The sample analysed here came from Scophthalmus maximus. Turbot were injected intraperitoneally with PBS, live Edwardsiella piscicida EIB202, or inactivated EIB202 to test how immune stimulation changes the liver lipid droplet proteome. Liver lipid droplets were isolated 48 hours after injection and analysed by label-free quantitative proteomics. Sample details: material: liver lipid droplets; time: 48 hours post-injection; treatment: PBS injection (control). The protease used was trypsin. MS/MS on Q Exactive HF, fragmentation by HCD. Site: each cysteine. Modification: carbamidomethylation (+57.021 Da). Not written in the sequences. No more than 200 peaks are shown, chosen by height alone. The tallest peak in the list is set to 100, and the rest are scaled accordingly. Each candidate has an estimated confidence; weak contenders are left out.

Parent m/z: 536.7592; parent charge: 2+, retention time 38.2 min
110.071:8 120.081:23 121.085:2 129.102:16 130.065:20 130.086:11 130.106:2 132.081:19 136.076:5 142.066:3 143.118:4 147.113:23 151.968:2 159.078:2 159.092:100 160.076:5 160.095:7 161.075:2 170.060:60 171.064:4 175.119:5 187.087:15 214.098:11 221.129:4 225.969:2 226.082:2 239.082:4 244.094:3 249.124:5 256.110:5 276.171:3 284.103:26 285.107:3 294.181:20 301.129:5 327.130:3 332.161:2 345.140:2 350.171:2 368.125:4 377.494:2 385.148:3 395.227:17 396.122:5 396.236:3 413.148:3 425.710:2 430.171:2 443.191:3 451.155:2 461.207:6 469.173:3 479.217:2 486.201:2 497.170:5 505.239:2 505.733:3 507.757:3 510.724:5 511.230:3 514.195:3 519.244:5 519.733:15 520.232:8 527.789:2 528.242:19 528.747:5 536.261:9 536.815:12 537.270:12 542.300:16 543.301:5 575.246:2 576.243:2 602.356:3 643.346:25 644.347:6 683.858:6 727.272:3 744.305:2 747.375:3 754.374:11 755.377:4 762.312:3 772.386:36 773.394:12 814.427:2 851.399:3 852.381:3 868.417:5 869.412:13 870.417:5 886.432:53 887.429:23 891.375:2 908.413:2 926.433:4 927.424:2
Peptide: WNETFTFK
Est. probability: 99%
Calculated monoisotopic mass: 1071.5025 Da
Share of listed intensity explained: 61%
Backbone bonds with an ion: 7 of 7
Ions assigned: Imm-F at 120.081 | Imm-F iso1 at 121.085 | y1-H2O+ at 129.102 | y1-NH3+ at 130.086 | y1-H2O+ iso1 at 130.106 | y1+ at 147.113 | Imm-W at 159.092 | Imm-W iso1 at 160.095 | internal-TF-CO at 221.129 | internal-NE-H2O at 226.082 | internal-NE at 244.094 | internal-TF at 249.124 | y2-H2O+ at 276.171 | b2-NH3+ at 284.103 | b2-NH3+ iso1 at 285.107 | y2+ at 294.181 | b2+ at 301.129 | internal-NET-H2O at 327.130 | internal-TFT-H2O at 332.161 | internal-NET at 345.140 | internal-TFT at 350.171 | y3+ at 395.227 | b3-NH3+ at 413.148 | b3+ at 430.171 | b4-NH3+ at 514.195 | precursor-NH3++ at 528.242 | precursor-NH3++ iso1 at 528.747 | y4+ at 542.300 | y4+ iso1 at 543.301 | y5+ at 643.346 | y5+ iso1 at 644.347 | y6-H2O+ at 754.374 | y6-H2O+ iso1 at 755.377 | b6-NH3+ at 762.312 | y6+ at 772.386 | y6+ iso1 at 773.394 | y7-H2O+ at 868.417 | y7-NH3+ at 869.412 | y7-NH3+ iso1 at 870.417 | y7+ at 886.432 | y7+ iso1 at 887.429